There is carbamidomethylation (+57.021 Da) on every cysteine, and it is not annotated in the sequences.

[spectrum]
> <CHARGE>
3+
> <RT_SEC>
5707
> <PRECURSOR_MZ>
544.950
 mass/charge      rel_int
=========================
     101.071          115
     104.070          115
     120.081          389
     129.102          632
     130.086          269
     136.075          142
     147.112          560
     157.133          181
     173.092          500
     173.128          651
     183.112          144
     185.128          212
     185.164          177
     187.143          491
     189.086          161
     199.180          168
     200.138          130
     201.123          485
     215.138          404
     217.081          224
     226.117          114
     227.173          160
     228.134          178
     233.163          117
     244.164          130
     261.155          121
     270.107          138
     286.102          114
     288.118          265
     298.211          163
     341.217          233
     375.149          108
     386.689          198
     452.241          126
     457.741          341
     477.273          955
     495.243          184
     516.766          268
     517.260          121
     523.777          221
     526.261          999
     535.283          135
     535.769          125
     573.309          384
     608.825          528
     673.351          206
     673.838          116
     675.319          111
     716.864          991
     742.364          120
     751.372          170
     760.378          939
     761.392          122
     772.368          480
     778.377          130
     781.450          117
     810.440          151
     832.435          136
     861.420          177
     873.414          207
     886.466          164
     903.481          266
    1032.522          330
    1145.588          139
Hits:
* LSSEALEAARICANK (0.99)
Mods: only the fixed ones
Chemical formula: C67H117N21O24S
Calculated mass: 1631.8301 Da
Matched intensity: 44%
Neutral mass: 1631.828 Da
Ion assignments: 147.112 -> y1 | 261.155 -> y2 | 832.435 -> y7 | 903.481 -> y8 | 452.241 -> y8^2+ | 1032.522 -> y9 | 516.766 -> y9^2+ | 573.309 -> y10^2+ | 608.825 -> y11^2+ | 673.351 -> y12^2+ | 716.864 -> y13^2+ | 760.378 -> y14^2+ | 201.123 -> b2 | 129.102 -> y1-H2O | 130.086 -> y1-NH3 | 751.372 -> y14-H2O^2+ | 183.112 -> b2-H2O | 173.128 -> a2 | 270.107 -> internal SEA-H2O | 288.118 -> internal SEA | 375.149 -> internal SSEA

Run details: The sample was sourced from Homo sapiens. Sample details: material: colorectal tissue, microdissected cells (FFPE); clinical group: normal mucosa. Fragmentation method: HCD.